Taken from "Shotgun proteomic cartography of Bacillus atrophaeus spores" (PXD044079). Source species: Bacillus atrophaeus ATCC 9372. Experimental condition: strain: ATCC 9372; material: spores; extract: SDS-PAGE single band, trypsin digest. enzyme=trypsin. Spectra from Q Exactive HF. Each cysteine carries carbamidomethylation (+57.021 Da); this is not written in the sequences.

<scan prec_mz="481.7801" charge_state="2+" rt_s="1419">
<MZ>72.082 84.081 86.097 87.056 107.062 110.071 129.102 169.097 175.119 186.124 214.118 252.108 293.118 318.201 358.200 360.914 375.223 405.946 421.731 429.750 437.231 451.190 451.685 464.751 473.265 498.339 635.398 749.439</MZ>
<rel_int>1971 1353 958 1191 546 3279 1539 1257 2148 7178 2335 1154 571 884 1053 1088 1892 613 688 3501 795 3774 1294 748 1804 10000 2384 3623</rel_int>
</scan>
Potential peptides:
* NVNHPLIR	confident, 99%
Modifications: none | Chemical formula: C42H71N15O11 | Precursor error: -0.1 ppm | Intensity explained: 68% | Bond coverage: 4 of 7 | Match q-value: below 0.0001 | Protein match: Squalene-hopene cyclase (BATR1942_08330, A0ABM5LXG9) | Residues: 417-424 | Organism: Bacillus atrophaeus | Precursor neutral mass: 961.546 Da
Annotation: {"y4+": 498.339, "a2+": 186.124, "y6+": 749.439, "imm H": 110.071, "y5+": 635.398, "b2+": 214.118, "y1+": 175.119, "imm V": 72.082, "y6++": 375.223, "parent-NH3++": 473.265, "a1+": 87.056, "internal-NH": 252.108, "imm L/I": 86.097, "y5++": 318.201}